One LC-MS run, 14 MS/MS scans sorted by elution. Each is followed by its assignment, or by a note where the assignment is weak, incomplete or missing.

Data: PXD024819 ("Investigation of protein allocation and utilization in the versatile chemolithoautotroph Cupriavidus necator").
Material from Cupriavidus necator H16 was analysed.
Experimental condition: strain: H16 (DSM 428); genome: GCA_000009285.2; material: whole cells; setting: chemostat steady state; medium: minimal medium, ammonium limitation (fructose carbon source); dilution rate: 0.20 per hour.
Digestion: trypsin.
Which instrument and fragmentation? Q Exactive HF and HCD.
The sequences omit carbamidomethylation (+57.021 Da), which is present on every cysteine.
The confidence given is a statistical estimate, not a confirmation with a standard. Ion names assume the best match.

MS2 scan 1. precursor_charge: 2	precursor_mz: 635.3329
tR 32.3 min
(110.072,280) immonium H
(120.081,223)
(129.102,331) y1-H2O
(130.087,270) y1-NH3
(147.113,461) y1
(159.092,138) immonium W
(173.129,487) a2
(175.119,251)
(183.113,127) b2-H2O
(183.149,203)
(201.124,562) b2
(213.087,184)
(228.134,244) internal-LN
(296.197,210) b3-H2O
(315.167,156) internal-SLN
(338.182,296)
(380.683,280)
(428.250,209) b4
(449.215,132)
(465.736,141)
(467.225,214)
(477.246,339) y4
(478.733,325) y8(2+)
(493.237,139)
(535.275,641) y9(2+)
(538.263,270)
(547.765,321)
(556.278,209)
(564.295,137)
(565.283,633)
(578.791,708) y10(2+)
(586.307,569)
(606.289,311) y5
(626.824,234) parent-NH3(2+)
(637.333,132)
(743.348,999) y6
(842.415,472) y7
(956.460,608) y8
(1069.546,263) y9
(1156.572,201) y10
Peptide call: LSLNVHESGWK - 99%
Modifications: none
Chemical formula: C57H88N16O17
Source protein: Phosphoribosyltransferase (H16_A2353, Q0K973)

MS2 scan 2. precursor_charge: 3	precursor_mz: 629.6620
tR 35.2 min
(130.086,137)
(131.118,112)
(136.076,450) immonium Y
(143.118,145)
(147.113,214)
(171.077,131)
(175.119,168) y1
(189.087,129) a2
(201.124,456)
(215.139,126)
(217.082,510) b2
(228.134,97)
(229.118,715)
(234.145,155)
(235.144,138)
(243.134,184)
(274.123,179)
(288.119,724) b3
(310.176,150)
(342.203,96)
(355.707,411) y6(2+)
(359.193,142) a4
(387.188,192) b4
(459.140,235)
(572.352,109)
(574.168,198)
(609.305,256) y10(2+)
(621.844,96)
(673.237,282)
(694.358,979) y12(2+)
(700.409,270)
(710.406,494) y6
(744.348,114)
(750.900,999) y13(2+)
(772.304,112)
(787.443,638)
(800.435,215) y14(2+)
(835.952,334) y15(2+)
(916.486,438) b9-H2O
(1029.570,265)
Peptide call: TDAVLGIYTQDPQGRPR - 90%
Modifications: none
Chemical formula: C81H131N25O27
Source protein: Uncharacterized protein (H16_B0470, Q0K407)

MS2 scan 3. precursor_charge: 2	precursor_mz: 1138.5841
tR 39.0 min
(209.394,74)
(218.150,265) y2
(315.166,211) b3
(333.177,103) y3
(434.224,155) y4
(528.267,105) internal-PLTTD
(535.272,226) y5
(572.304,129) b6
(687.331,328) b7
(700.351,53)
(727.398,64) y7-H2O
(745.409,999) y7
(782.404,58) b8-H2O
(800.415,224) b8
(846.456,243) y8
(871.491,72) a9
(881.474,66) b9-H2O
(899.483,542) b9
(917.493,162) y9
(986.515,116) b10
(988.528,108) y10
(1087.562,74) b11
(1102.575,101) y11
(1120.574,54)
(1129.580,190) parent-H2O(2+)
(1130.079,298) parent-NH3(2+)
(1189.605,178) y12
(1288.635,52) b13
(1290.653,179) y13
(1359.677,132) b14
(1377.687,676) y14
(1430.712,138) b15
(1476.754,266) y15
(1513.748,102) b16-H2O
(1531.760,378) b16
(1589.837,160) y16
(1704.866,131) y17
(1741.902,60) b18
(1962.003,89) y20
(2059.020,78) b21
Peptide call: KADGSLDLVSTSNAATPLTTDAK - 99%
Modifications: none
Chemical formula: C95H162N26O38
Source protein: Superoxide dismutase (sodA, Q0KE13)

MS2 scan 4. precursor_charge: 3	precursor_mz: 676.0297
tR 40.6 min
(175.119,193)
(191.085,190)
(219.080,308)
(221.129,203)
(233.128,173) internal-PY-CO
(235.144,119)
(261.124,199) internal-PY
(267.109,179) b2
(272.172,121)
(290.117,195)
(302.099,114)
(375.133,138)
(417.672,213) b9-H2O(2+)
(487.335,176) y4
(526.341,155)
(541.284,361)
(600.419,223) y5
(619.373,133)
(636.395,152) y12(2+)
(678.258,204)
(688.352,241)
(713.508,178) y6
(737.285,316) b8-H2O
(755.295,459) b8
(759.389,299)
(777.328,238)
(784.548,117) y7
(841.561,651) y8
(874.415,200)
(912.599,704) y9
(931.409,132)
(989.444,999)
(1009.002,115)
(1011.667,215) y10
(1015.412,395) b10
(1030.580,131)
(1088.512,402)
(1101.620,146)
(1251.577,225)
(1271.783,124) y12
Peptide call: HEAGDGSTPYVAGALLAIRK - 90%
Modifications: none
Chemical formula: C89H144N26O28
Probably mixed in: M[+15.9949]AALCDVYVNDAFGTAHR (3+, m/z 676.31): 175.119 is y1; 219.080 is b2; 290.117 is b3; 541.284 is y5; 678.258 is b6; 688.352 is y6; 759.389 is y7; 777.328 is b7; 874.415 is y8

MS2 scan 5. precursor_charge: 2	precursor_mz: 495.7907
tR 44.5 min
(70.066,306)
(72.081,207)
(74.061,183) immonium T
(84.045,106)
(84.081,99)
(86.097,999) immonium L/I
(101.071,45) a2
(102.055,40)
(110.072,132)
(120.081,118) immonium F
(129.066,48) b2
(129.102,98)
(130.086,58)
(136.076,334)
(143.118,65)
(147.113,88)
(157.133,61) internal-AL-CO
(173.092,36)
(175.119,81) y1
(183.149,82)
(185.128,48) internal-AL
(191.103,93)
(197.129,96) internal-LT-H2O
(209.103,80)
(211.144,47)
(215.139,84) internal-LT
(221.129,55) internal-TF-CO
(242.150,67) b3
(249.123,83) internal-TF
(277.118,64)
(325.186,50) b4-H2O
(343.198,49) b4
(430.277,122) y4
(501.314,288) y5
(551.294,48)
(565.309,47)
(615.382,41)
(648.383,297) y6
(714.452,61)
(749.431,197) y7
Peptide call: AGLTFAAALR - 99%
Modifications: none
Chemical formula: C45H75N13O12
Source protein: Type IV pilus assembly protein PilB (pilB, Q0K6P2)

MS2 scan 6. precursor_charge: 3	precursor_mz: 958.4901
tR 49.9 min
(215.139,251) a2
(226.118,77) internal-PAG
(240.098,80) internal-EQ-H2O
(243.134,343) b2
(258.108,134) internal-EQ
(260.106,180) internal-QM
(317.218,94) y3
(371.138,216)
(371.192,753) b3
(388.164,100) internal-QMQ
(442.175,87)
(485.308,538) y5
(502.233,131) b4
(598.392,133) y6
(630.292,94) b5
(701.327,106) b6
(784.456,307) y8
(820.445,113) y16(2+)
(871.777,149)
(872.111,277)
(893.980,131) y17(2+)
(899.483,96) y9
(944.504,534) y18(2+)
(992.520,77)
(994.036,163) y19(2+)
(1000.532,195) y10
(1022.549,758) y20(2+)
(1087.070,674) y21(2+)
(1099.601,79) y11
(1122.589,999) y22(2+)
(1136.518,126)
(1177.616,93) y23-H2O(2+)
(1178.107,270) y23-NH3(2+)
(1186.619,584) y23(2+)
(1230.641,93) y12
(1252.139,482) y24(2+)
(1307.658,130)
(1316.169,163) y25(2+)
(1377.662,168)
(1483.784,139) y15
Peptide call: IEQMQAEGVTFRPGVMVTDGELPAGIK - 99%
Modifications: none
Chemical formula: C125H205N33O40S2
Source protein: Glutamate synthase [NADPH] small chain (gltD, Q0K673)

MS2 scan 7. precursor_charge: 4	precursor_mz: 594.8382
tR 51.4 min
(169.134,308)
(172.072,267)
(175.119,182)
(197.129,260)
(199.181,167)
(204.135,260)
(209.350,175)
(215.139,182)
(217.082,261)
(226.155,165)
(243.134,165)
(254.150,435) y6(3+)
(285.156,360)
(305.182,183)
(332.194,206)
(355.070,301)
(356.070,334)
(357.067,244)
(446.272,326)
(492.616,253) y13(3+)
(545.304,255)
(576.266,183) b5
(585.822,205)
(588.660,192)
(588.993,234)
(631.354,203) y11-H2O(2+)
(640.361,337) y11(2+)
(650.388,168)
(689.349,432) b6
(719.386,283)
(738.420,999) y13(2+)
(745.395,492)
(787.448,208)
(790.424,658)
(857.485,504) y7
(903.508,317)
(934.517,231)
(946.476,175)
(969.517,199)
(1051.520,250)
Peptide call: FLDEALIVPVLTAHPTEVQRK - 90%
Modifications: none
Chemical formula: C109H178N28O31
Source protein: Phosphoenolpyruvate carboxylase (ppc, Q0K7M4)

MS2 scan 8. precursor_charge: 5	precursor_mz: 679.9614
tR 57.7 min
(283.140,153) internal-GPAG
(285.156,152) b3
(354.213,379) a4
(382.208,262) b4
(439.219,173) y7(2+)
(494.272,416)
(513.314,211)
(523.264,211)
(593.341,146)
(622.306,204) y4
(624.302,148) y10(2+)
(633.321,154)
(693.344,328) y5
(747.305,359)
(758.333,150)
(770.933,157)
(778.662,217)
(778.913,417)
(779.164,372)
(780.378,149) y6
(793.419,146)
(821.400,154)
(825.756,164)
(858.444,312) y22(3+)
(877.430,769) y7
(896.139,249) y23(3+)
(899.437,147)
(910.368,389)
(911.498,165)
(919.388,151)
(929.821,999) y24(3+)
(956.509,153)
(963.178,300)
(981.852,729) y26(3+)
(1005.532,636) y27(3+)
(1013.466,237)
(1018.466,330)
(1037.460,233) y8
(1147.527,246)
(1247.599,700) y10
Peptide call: NIGPAGVTIVIVRDDLIGHAHPLCPSAFNWR - 60%; else NIGPAGVTIVIVRDDLLGHAHPLCPSAFNWR - 30%
The I/L forms fit the peaks equally well.

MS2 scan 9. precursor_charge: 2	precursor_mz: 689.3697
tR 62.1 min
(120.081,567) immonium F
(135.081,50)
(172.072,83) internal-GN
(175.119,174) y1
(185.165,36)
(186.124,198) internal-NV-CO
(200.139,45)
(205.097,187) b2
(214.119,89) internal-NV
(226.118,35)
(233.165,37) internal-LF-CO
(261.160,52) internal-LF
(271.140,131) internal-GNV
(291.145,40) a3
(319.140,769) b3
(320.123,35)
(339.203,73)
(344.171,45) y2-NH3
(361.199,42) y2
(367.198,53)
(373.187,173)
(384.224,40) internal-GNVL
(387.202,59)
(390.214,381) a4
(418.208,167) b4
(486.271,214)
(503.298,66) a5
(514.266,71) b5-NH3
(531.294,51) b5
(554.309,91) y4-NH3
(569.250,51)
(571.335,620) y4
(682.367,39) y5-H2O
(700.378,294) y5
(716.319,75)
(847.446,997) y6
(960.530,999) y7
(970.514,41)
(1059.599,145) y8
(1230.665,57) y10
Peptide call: FGNVLFEPLWR - 99%
Modifications: none
Chemical formula: C68H96N16O15
Source protein: Glucose-6-phosphate 1-dehydrogenase (zwf2, Q0K136)

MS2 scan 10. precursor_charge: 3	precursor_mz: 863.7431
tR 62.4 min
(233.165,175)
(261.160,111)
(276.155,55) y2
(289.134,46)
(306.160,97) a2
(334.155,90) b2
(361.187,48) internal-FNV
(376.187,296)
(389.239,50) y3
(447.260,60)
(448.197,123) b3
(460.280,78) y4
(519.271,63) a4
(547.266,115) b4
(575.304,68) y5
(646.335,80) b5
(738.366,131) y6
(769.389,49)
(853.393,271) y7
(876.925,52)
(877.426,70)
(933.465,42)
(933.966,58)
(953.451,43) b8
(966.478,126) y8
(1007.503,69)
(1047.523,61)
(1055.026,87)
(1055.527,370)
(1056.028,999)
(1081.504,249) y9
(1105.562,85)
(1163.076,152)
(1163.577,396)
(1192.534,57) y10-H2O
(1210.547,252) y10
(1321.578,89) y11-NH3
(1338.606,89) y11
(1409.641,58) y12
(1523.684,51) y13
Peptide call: WFNVVSYGLNAQEDIDYDALEK - 99%
Modifications: none
Chemical formula: C118H169N27O39
Source protein: Serine hydroxymethyltransferase (glyA, Q0K7W0)

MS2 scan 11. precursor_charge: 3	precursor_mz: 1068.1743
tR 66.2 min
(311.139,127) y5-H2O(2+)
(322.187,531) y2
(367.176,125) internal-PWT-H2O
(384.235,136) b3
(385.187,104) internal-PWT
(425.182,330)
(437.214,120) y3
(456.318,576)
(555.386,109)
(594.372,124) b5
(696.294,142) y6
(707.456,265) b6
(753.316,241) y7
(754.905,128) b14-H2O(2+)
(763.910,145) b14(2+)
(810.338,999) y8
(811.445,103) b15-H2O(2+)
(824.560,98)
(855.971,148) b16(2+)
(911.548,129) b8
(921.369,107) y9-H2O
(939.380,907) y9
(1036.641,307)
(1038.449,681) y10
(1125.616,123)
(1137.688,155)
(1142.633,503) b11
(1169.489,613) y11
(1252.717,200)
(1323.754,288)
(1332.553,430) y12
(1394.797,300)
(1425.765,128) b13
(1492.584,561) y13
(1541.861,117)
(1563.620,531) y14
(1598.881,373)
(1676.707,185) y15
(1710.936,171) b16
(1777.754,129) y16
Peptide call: QRVPLIGFSGSPWTLACYMVEGGGSDDFR - 99%
Modifications: only the fixed ones
Chemical formula: C142H212N38O43S2
Source protein: Uroporphyrinogen decarboxylase (hemE, Q0K5N1)

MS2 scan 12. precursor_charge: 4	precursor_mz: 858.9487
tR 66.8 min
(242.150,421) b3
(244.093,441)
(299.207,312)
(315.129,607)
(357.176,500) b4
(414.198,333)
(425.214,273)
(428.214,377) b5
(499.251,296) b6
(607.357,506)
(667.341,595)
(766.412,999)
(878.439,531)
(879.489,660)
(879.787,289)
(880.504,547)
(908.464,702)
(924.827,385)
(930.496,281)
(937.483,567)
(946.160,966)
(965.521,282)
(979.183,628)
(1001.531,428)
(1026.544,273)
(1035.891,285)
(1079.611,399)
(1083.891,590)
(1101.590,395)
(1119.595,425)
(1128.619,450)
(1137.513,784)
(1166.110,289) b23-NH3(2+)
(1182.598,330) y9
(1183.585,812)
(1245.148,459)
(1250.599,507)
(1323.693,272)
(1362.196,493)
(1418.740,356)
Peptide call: ALGDAAVLSFSAESIKPLITEHPELIFNFM[+15.9949]R - 60%

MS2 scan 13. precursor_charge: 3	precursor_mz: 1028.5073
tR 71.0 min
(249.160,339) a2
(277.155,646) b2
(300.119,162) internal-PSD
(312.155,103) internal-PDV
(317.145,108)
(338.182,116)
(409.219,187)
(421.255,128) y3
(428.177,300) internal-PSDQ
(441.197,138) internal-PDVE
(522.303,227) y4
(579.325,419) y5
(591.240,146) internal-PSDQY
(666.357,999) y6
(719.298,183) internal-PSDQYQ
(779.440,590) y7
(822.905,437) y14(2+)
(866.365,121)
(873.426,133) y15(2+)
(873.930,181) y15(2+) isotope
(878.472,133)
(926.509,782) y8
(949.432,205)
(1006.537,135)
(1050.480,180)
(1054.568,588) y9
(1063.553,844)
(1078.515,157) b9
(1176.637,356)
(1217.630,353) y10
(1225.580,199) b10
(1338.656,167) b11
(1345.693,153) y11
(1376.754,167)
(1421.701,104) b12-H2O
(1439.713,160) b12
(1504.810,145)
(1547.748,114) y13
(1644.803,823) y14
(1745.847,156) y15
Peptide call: YLLPDVETM[+15.9949]FLTPSDQYQFISGTFVR - 99%
Modifications: oxidation on M9
Chemical formula: C143H211N31O43S
Source protein: Phosphopantetheine adenylyltransferase (coaD, Q0KEQ3)
Probably mixed in: DLKPGAGGELQLTDAIQSLLGQEQVLAYR (3+, m/z 1028.55): 338.182 is y2; 409.219 is y3; 878.472 is y7; 1006.537 is y8; 1063.553 is y9; 1176.637 is y10; 1376.754 is y12; 1504.810 is y13

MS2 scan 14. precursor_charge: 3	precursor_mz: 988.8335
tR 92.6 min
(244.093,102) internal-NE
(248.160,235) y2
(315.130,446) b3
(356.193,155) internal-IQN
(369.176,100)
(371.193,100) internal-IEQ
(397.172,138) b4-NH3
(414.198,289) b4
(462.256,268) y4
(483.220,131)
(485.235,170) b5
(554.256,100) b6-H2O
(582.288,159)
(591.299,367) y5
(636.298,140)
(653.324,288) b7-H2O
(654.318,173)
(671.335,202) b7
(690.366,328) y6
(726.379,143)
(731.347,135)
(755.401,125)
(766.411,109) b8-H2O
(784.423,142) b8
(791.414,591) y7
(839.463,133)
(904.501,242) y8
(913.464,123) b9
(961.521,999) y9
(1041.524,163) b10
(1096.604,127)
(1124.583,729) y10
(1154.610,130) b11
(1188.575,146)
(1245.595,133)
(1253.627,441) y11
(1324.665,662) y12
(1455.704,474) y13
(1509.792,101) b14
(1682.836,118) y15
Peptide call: ANEVASVIEQIQNLMAEYGLTVEDVTK - 99%
Modifications: none
Chemical formula: C128H210N32O46S
Source protein: H-NS histone family protein (PHG180, Q7WXF4)